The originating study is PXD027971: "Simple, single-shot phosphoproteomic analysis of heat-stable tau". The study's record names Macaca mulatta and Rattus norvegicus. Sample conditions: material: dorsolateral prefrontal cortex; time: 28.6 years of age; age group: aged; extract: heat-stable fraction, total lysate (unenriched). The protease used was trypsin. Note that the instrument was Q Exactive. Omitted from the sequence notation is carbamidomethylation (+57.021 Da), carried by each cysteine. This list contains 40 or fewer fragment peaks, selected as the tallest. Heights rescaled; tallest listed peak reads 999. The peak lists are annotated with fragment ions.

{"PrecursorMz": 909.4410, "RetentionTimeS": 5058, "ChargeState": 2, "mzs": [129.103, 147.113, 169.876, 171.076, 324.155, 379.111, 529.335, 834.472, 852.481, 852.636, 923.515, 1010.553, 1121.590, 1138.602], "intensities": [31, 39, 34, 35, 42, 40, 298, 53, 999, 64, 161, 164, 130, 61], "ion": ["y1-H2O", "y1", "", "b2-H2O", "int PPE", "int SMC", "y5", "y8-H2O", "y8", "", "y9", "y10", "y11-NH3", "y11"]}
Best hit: TSMCSIQSAPPEPATLK
Estimated probability: 0.90
Monoisotopic mass: 1816.8699 Da
Error: -1.4 ppm
Intensity explained: 95%
Cleavages seen: 6 of 16
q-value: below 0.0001
Neutral mass: 1816.867 Da